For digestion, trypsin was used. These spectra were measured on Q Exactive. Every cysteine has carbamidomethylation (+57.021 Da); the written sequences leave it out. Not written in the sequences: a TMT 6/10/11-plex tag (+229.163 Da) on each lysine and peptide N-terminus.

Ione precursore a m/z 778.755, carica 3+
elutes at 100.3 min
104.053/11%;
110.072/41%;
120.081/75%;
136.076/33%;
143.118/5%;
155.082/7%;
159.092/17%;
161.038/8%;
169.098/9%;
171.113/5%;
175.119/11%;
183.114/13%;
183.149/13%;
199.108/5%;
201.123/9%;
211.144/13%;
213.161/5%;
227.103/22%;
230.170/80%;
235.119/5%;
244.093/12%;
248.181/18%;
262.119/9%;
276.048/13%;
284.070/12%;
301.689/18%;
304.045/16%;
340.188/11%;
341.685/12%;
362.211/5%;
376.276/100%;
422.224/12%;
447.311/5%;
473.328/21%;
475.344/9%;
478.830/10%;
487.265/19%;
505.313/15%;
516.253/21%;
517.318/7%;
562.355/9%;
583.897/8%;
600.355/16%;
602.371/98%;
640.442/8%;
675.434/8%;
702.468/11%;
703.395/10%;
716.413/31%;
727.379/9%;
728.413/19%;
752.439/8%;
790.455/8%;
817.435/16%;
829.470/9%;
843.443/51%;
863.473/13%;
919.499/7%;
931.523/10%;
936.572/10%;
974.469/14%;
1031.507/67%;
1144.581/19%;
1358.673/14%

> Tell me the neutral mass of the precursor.
Take the m/z, subtract 1.00728, multiply what remains by 3, and you get 2333.243 Da.

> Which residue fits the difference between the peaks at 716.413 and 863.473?
Difference 147.060, in line with phenylalanine (F) (residue mass 147.068).

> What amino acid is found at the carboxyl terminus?
Lysine, symbol K.

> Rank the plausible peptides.
EQLQDMGLVDLFNPEK (confidence 0.99)

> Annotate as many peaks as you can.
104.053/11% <M immonium>;
110.072/41% <unassigned>;
120.081/75% <F immonium>;
136.076/33% <unassigned>;
143.118/5% <int GL-CO>;
155.082/7% <unassigned>;
159.092/17% <unassigned>;
161.038/8% <unassigned>;
169.098/9% <unassigned>;
171.113/5% <int GL>;
175.119/11% <unassigned>;
183.114/13% <unassigned>;
183.149/13% <unassigned>;
199.108/5% <int PE-CO>;
201.123/9% <unassigned>;
211.144/13% <unassigned>;
213.161/5% <int LV>;
227.103/22% <int PE>;
230.170/80% <tag ion>;
235.119/5% <unassigned>;
244.093/12% <int QD>;
248.181/18% <unassigned>;
262.119/9% <int FN>;
276.048/13% <unassigned>;
284.070/12% <unassigned>;
301.689/18% <y3++>;
304.045/16% <unassigned>;
340.188/11% <unassigned>;
341.685/12% <unassigned>;
362.211/5% <unassigned>;
376.276/100% <y1>;
422.224/12% <unassigned>;
447.311/5% <unassigned>;
473.328/21% <unassigned>;
475.344/9% <unassigned>;
478.830/10% <unassigned>;
487.265/19% <b2>;
505.313/15% <y2>;
516.253/21% <unassigned>;
517.318/7% <unassigned>;
562.355/9% <unassigned>;
583.897/8% <unassigned>;
600.355/16% <b3>;
602.371/98% <y3>;
640.442/8% <unassigned>;
675.434/8% <unassigned>;
702.468/11% <unassigned>;
703.395/10% <unassigned>;
716.413/31% <y4>;
727.379/9% <unassigned>;
728.413/19% <b4>;
752.439/8% <unassigned>;
790.455/8% <unassigned>;
817.435/16% <unassigned>;
829.470/9% <unassigned>;
843.443/51% <b5>;
863.473/13% <y5>;
919.499/7% <unassigned>;
931.523/10% <unassigned>;
936.572/10% <unassigned>;
974.469/14% <b6>;
1031.507/67% <b7>;
1144.581/19% <b8>;
1358.673/14% <b10>

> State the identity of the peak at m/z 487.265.
The peak at m/z 487.265 is the ion b2, which here means the first 2 residues (EQ), charge 1+.